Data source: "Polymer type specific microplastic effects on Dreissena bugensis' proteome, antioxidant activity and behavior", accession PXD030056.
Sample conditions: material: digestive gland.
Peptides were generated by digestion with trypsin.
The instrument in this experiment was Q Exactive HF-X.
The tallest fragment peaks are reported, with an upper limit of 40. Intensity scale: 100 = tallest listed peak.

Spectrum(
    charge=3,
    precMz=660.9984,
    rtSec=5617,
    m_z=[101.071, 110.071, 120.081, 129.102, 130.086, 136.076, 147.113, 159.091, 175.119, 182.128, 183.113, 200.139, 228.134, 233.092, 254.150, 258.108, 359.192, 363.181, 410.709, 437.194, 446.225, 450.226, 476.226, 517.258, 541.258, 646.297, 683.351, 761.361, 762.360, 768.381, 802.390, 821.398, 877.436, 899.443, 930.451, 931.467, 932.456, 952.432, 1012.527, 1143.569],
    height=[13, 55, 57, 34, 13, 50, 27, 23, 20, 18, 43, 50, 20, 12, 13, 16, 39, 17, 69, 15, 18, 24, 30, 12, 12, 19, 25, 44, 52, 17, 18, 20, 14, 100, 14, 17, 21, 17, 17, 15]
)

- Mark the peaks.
  101.07 -> a1 | 110.07 -> H immonium | 120.08 -> F immonium | 129.10 -> y1-H2O | 130.09 -> y1-NH3 | 147.11 -> y1 | 200.14 -> a2 | 228.13 -> b2 | 254.15 -> int. PGV | 359.19 -> y3 | 410.71 -> b8-H2O 2+ | 437.19 -> int. PAHM | 446.23 -> y4 | 450.23 -> y9 2+ | 476.23 -> b9-H2O 2+ | 517.26 -> y5 | 541.26 -> int. PGVEAS | 646.30 -> y6 | 683.35 -> b7-H2O | 768.38 -> b15 2+ | 802.39 -> y8 | 821.40 -> b8-NH3 | 877.44 -> y17 2+ | 899.44 -> y9 | 952.43 -> b9-NH3 | 1012.53 -> y10 | 1143.57 -> y11

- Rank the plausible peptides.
  QVAFSPAHMIPGVEASPDK, probability 99%